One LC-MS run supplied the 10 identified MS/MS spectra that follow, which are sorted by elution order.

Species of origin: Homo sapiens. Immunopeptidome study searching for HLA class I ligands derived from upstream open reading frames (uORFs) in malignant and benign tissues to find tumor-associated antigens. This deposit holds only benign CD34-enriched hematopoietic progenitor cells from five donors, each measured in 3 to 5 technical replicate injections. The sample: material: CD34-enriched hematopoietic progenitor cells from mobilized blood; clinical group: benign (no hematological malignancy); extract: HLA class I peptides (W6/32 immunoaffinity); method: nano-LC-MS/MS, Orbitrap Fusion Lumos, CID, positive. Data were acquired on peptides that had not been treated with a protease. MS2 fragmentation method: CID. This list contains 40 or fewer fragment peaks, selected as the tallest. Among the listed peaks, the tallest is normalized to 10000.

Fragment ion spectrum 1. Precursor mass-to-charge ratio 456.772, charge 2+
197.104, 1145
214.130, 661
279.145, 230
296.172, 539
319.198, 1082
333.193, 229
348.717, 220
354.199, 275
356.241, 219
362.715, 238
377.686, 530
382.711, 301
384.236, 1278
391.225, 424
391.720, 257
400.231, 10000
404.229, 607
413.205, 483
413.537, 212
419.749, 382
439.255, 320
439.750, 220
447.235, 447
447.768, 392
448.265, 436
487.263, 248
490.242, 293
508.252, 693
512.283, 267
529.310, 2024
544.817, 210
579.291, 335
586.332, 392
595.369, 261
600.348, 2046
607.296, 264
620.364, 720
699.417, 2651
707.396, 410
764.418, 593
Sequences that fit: {"GRVAPRSGL": "99%"}
Peak labels: 197.104 = b2-NH3+; 214.130 = b2+; 296.172 = b3-NH3+; 319.198 = b6++; 354.199 = b7-NH3++; 356.241 = a4+; 362.715 = b7++; 382.711 = b8-NH3++; 384.236 = b4+; 391.225 = b8++; 419.749 = y8-NH3++; 447.768 = p-H2O++; 512.283 = y5-NH3+; 529.310 = y5+; 600.348 = y6+; 620.364 = b6-NH3+; 699.417 = y7+; 707.396 = b7-NH3+; 764.418 = b8-NH3+
Probable co-eluting peptide: FGKAPGTPH, charge 2, m/z 456.24; its peaks: 333.193 = b3+; 404.229 = b4+; 508.252 = y5+; 579.291 = y6+

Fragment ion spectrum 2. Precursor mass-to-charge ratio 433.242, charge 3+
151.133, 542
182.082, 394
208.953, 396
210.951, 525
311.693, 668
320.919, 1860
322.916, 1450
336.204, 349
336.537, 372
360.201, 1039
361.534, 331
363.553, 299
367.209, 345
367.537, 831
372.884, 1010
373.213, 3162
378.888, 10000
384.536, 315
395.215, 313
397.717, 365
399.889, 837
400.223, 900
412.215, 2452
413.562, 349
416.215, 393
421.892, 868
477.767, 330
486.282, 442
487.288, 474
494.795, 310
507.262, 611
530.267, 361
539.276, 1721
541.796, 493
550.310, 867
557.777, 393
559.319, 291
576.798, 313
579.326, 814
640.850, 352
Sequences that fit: {"KRYRDRLQY": "90%"}
Peak labels: 182.082 = y1+; 360.201 = b5++; 486.282 = b7-NH3++; 494.795 = b7++; 507.262 = y7++; 550.310 = b8-NH3++; 576.798 = y8-NH3++; 579.326 = y4+

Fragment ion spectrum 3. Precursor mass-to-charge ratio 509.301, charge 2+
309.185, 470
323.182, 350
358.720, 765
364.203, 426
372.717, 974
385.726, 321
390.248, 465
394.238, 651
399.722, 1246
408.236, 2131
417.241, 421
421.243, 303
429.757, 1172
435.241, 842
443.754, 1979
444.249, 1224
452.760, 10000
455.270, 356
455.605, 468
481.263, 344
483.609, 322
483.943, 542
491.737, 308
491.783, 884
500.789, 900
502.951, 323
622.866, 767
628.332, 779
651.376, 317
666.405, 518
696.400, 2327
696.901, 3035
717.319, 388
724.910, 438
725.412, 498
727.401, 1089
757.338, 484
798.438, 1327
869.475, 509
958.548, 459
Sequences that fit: {"RRGQFVAAL": "99%"}
Peak labels: 323.182 = b5++; 364.203 = b6-NH3++; 372.717 = b6++; 399.722 = b7-NH3++; 408.236 = b7++; 435.241 = b8-NH3++; 443.754 = b8++; 481.263 = b4-NH3+; 500.789 = p-NH3++; 628.332 = b5-NH3+; 727.401 = b6-NH3+; 798.438 = b7-NH3+; 869.475 = b8-NH3+

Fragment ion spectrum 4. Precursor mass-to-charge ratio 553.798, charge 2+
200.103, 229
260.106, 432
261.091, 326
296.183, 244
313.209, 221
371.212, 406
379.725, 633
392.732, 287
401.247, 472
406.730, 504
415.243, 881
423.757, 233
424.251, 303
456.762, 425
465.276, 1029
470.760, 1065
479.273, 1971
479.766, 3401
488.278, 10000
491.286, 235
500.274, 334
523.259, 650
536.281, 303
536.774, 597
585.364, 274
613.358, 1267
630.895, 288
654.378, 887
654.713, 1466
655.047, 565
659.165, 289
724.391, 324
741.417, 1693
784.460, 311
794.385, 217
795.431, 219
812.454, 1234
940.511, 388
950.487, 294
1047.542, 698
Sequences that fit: {"RRFGIQAQM": "99%"}
Peak labels: 260.106 = y2-H2O+; 261.091 = y2-NH3+; 296.183 = b2-NH3+; 313.209 = b2+; 371.212 = b6-NH3++; 379.725 = b6++; 406.730 = b7-NH3++; 415.243 = b7++; 470.760 = b8-NH3++; 479.273 = b8++; 500.274 = b4-NH3+; 613.358 = b5-NH3+; 741.417 = b6-NH3+; 794.385 = y7+; 812.454 = b7-NH3+; 940.511 = b8-NH3+; 950.487 = y8+

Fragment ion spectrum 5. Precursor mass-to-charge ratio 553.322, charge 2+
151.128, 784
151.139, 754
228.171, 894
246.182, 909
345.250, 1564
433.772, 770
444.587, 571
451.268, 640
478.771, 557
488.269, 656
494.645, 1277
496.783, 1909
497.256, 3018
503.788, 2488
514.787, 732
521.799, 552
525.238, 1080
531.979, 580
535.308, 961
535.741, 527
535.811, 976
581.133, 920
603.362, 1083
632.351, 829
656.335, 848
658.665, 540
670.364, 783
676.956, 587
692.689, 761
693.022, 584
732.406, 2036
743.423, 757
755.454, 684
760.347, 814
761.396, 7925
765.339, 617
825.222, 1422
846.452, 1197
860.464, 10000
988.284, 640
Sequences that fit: {"YRAQLEVKV": "85%"}
Peak labels: 228.171 = y2-H2O+; 246.182 = y2+; 345.250 = y3+; 632.351 = b5+; 761.396 = b6+; 860.464 = b7+

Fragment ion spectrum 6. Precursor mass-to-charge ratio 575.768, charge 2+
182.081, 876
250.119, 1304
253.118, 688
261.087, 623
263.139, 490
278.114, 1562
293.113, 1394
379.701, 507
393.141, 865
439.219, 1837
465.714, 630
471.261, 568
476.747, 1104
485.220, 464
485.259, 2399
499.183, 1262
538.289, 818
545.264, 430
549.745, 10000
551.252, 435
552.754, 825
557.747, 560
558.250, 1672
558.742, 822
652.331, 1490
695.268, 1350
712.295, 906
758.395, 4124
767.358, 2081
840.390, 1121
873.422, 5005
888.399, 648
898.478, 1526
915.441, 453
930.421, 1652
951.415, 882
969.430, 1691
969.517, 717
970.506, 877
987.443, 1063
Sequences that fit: {"NYDPNQRPF": "90%"}
Peak labels: 250.119 = a2+; 261.087 = b2-NH3+; 263.139 = y2+; 278.114 = b2+; 379.701 = y6++; 393.141 = b3+; 758.395 = y6+; 873.422 = y7+; 888.399 = b7+
Probable co-eluting peptide: YGYDNVKEY, charge 2, m/z 575.76; its peaks: 182.081 = y1+; 439.219 = y3+; 499.183 = b4+; 538.289 = y4+; 652.331 = y5+; 712.295 = b6+; 767.358 = y6+; 840.390 = b7+; 930.421 = y7+; 969.430 = b8+; 987.443 = y8+

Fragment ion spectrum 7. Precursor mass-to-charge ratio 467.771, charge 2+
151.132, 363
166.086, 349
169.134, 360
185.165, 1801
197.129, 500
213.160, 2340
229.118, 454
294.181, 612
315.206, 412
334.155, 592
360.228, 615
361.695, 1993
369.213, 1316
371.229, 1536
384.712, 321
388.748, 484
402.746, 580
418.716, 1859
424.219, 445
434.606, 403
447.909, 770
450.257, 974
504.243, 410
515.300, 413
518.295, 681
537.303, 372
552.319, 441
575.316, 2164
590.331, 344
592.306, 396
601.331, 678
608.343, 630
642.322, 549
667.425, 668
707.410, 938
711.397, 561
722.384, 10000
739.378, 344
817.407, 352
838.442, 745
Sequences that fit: {"VLFGGKVSGA": "90%"}
Peak labels: 185.165 = a2+; 213.160 = b2+; 360.228 = b3+; 361.695 = y8++; 518.295 = y6+; 575.316 = y7+; 722.384 = y8+

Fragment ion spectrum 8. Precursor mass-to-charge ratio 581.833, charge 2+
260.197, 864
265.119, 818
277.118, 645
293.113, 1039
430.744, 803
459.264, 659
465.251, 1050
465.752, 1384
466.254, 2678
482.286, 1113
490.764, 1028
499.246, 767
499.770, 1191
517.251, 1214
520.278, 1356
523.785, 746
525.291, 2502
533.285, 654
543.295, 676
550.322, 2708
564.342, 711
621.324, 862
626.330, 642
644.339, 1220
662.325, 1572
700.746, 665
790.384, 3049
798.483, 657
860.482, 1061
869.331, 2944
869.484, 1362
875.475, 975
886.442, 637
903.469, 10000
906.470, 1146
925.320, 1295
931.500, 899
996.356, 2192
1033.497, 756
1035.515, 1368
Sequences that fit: {"TRFQEQLKL": "99%"}
Peak labels: 260.197 = y2+; 533.285 = b4+; 662.325 = b5+; 790.384 = b6+; 875.475 = a7+; 886.442 = b7-NH3+; 903.469 = b7+
Probable co-eluting peptide: KEWVTPKEF, charge 2, m/z 582.31; its peaks: 520.278 = y4+; 543.295 = b4+; 621.324 = y5+; 644.339 = b5+; 869.484 = b7+; 906.470 = y7+; 1035.515 = y8+

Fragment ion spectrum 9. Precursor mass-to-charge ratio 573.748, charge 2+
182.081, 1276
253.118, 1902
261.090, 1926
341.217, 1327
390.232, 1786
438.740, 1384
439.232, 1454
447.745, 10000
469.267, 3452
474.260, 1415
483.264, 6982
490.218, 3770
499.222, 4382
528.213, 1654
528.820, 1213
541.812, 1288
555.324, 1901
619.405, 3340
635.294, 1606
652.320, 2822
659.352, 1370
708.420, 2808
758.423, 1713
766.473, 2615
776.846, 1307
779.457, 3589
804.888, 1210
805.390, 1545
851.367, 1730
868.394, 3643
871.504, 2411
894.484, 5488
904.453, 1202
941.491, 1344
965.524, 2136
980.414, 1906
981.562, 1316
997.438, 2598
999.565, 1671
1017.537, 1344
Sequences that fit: {"QRGYFSEEM": "90%"}
Peak labels: 261.090 = y2-H2O+; 490.218 = b8-H2O++; 499.222 = b8++; 635.294 = b5-NH3+; 652.320 = b5+; 851.367 = b7-NH3+; 868.394 = b7+; 980.414 = b8-NH3+; 997.438 = b8+
Probable co-eluting peptide: YRLPEVIQK, charge 2, m/z 573.34; its peaks: 659.352 = b5+; 758.423 = b6+; 871.504 = b7+; 999.565 = b8+

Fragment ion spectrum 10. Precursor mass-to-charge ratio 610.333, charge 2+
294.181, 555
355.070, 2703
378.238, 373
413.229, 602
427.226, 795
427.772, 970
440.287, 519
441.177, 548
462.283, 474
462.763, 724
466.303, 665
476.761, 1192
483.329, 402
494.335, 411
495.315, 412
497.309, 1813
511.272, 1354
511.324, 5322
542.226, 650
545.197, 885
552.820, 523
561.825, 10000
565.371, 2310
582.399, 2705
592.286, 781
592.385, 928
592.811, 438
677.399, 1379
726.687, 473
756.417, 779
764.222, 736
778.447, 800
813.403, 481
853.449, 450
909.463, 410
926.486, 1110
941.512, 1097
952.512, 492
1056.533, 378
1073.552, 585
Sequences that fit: {"QRDLWNIFK": "90%"}
Peak labels: 294.181 = y2+; 813.403 = b6+; 909.463 = b7-NH3+; 926.486 = b7+; 1056.533 = b8-NH3+; 1073.552 = b8+